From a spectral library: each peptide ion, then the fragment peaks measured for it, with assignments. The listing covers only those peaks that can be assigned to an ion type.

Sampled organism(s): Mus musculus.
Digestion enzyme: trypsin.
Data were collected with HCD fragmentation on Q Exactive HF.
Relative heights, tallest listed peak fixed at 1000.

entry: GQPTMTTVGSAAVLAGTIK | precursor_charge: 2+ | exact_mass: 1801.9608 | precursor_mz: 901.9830
129.066[61] internal AG
129.102[313] y_1-H2O
130.085[63] y_1-NH3
147.113[210] y_1
169.060[197] b_2-NH3
171.113[217] internal AV
181.097[341] internal PT-H2O
186.087[393] b_2
199.107[431] internal PT
201.123[71] internal TV
242.148[51] internal AAV
312.135[253] internal PTM-H2O
330.147[176] internal PTM
418.265[233] y_4
431.193[245] internal PTMT
489.303[246] y_5
515.230[54] b_5
602.388[321] y_6
701.454[71] y_7
772.497[88] y_8
843.521[173] y_9
969.586[73] y_11-H2O
987.577[1000] y_11
1086.643[322] y_12
1187.696[308] y_13
1288.741[393] y_14
1419.777[186] y_15
//
Assignment confidence: high

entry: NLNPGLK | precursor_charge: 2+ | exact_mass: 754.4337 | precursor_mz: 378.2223
129.102[550] y_1-H2O
130.086[329] y_1-NH3
147.112[424] y_1
200.139[822] a_2
210.123[111] b_2-H2O
211.107[250] b_2-NH3
228.134[187] b_2
260.196[210] y_2
268.165[196] internal PGL
269.126[136] internal NPG
317.217[190] y_3
382.208[63] internal LNPG
414.270[1000] y_4
511.284[121] y_5-NH3
528.313[274] y_5
641.392[62] y_6
//
Assignment confidence: high

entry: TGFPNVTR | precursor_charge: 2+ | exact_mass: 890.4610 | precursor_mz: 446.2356
120.081[1000] F immonium
131.081[51] a_2
158.092[25] y_1-NH3
159.076[112] b_2
175.118[93] y_1
184.107[15] internal PN-CO
201.123[13] internal VT
212.102[98] internal PN
259.139[27] y_2-NH3
276.166[44] y_2
285.155[40] y_5-NH3^2
288.133[13] b_3-H2O
293.668[192] y_5^2
311.170[49] internal PNV
367.201[13] y_6^2
375.234[55] y_3
412.219[14] internal PNVT
472.251[45] y_4-NH3
489.276[171] y_4
568.318[12] y_5-H2O
569.302[53] y_5-NH3
586.328[813] y_5
733.395[45] y_6
790.419[57] y_7
//
Assignment confidence: high

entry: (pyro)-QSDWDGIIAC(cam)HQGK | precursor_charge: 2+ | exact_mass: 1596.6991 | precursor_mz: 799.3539
129.102[415] y_1-H2O
130.086[183] y_1-NH3
147.112[216] y_1
159.091[1000] W immonium
204.133[282] y_2
332.193[136] y_3
359.134[146] internal WDG
469.251[245] y_4
472.182[645] a_4
500.175[305] b_4
615.201[150] b_5
629.280[316] y_5
672.224[331] b_6
700.319[490] y_6
796.373[78] y_7-NH3
813.401[549] y_7
983.514[332] y_9
1098.533[151] y_10
//
Assignment confidence: high

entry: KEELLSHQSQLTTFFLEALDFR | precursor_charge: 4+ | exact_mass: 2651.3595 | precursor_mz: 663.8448
120.081[1000] F immonium
158.091[39] y_1-NH3
173.092[13] internal EA-CO
173.128[63] internal LS-CO
175.119[112] y_1
185.092[29] b_3-H2O^2
185.129[24] internal AL
201.087[22] internal EA
201.124[32] internal LS
215.138[66] internal LT
216.097[29] internal QS
221.128[37] internal TF-CO
233.164[77] internal FL-CO
240.134[24] b_2-H2O
243.133[75] internal EL
249.123[28] internal TF
258.144[13] b_2
261.159[38] internal FL
300.154[13] internal ALD
305.160[56] y_2-NH3
314.171[31] internal LEA
322.186[784] y_2
420.189[28] y_3-NH3
437.214[140] y_3
483.254[25] b_8^2
550.297[134] y_4
581.796[32] b_10-H2O^2
582.293[35] b_10-NH3^2
590.800[116] b_10^2
613.355[33] b_5
621.333[323] y_5
647.341[111] b_11^2
688.858[72] b_12-H2O^2
697.868[43] b_12^2
732.367[64] y_6-H2O
739.383[157] b_19^3
748.386[71] b_13^2
750.375[364] y_6
812.919[78] b_14-H2O^2
821.926[73] b_14^2
837.444[38] b_7
863.457[193] y_7
895.461[33] b_15^2
965.512[14] b_8
1010.524[78] y_8
1293.671[22] b_11
//
Assignment confidence: high